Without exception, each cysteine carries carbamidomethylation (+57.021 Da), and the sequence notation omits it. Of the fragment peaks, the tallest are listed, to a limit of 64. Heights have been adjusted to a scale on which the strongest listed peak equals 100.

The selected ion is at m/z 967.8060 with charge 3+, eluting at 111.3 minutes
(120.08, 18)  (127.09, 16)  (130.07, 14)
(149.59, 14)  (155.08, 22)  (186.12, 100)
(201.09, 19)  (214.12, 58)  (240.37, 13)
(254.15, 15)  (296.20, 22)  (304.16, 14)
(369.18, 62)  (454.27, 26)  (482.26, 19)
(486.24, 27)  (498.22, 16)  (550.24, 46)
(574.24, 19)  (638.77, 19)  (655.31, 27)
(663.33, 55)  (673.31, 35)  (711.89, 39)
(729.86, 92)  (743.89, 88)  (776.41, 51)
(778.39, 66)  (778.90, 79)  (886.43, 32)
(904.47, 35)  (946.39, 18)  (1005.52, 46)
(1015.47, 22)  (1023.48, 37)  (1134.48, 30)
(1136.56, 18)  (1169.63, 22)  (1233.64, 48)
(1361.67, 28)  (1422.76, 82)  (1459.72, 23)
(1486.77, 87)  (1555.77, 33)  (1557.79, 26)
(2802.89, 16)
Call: ITVWYDPAEAEAPPPQIYDAQLEER
Confidence in the match: probable
Mods: none
Theoretical neutral mass: 2900.3869 Da
Matched intensity: 18%
Backbone bonds with an ion: 7 of 24
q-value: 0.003
Source protein: Mitogen-activated protein kinase 9 (MAPK9, P45984)
Peptide ends: one end was not made by the enzyme
Marked peaks:
| m/z | ion |
|---|---|
| 304.16 | y2+ |
| 1023.48 | y8+ |
| 1136.56 | y9+ |
| 1361.67 | y11+ |
| 729.86 | y12++ |
| 1555.77 | y13+ |
| 778.39 | b6+ |
| 296.20 | b3-H2O+ |

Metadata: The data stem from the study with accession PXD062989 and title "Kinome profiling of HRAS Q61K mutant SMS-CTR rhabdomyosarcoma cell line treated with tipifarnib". The analysed material came from Homo sapiens. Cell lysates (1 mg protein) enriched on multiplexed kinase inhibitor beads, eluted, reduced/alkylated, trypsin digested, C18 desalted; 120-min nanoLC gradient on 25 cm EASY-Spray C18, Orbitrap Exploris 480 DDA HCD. Recorded for this sample: strain: SMS-CTR; material: rhabdomyosarcoma cell line; genotype: HRAS Q61K mutant; extract: multiplexed kinase inhibitor bead enrichment. Digestion was done with trypsin. Precursors were fragmented using HCD.